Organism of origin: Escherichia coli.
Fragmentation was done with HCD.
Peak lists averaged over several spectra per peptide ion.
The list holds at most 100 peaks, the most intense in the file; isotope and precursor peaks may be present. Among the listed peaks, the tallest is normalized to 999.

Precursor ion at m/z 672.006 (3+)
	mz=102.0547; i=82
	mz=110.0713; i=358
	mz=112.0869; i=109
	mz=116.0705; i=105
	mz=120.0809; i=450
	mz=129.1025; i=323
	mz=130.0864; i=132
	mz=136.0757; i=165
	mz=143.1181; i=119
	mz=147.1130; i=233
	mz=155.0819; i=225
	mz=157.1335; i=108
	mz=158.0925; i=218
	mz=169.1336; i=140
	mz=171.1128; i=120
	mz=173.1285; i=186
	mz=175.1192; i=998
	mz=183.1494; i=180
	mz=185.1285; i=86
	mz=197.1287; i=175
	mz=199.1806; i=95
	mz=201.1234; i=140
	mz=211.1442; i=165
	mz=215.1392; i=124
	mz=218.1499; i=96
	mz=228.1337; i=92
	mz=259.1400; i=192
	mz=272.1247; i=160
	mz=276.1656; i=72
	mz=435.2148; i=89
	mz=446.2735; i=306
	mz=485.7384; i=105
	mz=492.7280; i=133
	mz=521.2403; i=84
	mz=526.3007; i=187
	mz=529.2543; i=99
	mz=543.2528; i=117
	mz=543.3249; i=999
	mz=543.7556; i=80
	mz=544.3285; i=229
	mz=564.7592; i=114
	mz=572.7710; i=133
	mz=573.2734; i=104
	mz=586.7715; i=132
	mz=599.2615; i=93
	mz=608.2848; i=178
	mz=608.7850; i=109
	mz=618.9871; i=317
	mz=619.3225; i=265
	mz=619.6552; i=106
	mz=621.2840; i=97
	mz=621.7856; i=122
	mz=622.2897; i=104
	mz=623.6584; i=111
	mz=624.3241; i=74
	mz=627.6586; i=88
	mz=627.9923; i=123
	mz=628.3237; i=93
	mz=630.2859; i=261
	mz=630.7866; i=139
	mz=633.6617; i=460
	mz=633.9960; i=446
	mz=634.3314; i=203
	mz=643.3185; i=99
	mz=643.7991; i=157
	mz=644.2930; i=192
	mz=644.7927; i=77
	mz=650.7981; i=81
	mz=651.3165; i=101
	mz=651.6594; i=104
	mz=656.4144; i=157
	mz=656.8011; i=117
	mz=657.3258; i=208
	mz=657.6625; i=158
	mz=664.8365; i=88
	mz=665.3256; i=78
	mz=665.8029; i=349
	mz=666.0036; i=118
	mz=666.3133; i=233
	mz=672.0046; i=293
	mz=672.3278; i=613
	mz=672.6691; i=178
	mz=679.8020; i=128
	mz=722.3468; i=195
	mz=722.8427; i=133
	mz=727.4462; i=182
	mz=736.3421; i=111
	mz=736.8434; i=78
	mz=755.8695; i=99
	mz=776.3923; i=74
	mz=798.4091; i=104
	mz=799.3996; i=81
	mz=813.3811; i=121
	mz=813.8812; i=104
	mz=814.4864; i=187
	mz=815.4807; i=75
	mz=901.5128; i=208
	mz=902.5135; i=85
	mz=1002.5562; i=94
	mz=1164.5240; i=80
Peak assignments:
ion	m/z
y1 +R	175.1192
y2 +T	276.1656
y4 +GI	446.2735
y5 +P	543.3249
y6 +L	656.4144
y7 +A	727.4462
y8 +S	814.4864
y9 +S	901.5128
y10 +T	1002.5562
y1-NH3	158.0925
y2-NH3	259.1400
y5-NH3	526.3007
p-H2O+++	666.0036
p+++	672.0046
immonium R-NH3	112.0869
immonium F	120.0809
y5 M+1	544.3285
p+++ M+1	672.3278
p+++ M+2	672.6691
y8 M+1	815.4807
y9 M+1	902.5135
Rank 1: DGVLFTPPFTSSALPGITR with a potassium ion in place of a proton (+37.956 Da); the site is not settled - 99%